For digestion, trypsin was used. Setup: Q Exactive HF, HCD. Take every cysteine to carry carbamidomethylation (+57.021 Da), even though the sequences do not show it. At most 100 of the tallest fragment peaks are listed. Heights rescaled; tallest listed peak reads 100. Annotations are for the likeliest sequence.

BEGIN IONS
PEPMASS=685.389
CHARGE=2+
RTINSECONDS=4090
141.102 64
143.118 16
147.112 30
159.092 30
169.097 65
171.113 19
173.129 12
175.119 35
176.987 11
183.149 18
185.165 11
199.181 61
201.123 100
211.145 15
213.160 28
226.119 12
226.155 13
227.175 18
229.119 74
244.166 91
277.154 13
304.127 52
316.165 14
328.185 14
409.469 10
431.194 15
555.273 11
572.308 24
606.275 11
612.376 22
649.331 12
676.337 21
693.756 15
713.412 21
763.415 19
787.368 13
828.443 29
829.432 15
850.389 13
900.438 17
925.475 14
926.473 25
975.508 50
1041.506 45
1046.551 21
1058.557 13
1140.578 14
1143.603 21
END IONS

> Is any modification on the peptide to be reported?
No, nothing to report.

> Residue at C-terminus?
Lysine, K.

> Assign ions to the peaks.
[(147.112, "y1"), (244.166, "y2"), (612.376, "y6"), (713.412, "y7"), (828.443, "y8"), (975.508, "y9"), (1046.551, "y10"), (1143.603, "y11"), (572.308, "y11(2+)"), (227.175, "b2"), (226.155, "y2-H2O"), (199.181, "a2"), (316.165, "internal PAF"), (431.194, "internal PAFD")]

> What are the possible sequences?
LLPAFDTPTGIPK - confident

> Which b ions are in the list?
b2.

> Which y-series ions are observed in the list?
y1, y2, y6, y7, y8, y9, y10 and y11.

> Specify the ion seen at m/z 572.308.
The peak at m/z 572.308 comes from y11(2+), that is, the last 11 residues (PAFDTPTGIPK), charge 2+.

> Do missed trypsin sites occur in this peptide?
No missed sites.